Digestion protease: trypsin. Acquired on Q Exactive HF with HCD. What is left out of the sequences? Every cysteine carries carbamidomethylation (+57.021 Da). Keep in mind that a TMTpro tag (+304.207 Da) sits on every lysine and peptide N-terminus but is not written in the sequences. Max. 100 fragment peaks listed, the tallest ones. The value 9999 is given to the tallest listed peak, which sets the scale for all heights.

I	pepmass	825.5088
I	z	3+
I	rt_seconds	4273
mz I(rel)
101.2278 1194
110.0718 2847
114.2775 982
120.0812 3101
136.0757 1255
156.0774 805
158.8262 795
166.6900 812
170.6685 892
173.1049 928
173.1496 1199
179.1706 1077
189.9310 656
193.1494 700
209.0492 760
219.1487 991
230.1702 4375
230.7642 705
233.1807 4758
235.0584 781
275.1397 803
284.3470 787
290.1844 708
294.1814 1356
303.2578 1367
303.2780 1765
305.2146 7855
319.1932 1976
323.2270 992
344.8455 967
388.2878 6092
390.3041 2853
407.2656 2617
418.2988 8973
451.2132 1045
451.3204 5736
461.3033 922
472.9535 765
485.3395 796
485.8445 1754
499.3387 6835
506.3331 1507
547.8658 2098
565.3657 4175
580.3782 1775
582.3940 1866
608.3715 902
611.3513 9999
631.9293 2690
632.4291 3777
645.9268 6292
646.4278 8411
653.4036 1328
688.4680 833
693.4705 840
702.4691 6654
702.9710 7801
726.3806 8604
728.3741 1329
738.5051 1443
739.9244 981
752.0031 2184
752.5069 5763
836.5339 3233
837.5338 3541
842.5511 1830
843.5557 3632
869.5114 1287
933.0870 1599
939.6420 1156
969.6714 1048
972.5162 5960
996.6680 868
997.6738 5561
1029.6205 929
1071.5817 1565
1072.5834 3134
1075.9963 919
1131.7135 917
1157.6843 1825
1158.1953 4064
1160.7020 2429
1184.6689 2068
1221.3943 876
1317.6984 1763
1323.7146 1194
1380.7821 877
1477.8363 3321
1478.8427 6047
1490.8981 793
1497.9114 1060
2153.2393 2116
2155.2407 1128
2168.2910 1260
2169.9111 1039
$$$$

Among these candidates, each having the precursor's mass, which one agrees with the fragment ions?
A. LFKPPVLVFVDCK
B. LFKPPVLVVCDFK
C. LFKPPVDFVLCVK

A, peptide LFKPPVLVFVDCK.

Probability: 99%
Matched peaks: {"611.3513": "y2", "418.2988": "b1", "726.3806": "y3", "646.4278": "b6++ 13C", "305.2146": "cleaved tag", "702.9710": "b7++ 13C", "499.3387": "b3++", "702.4691": "b7++", "645.9268": "b6++", "972.5162": "y5", "451.3204": "y1", "997.6738": "b3", "565.3657": "b2", "1477.8363": "y10", "120.0812": "imm. F", "390.3041": "a1", "407.2656": "PPVL internal", "752.0031": "b8++", "547.8658": "b4++", "1184.6689": "y7", "1071.5817": "y6", "506.3331": "PPVLV internal", "294.1814": "PPV internal", "653.4036": "PPVLVF internal", "969.6714": "a3", "1380.7821": "y9"}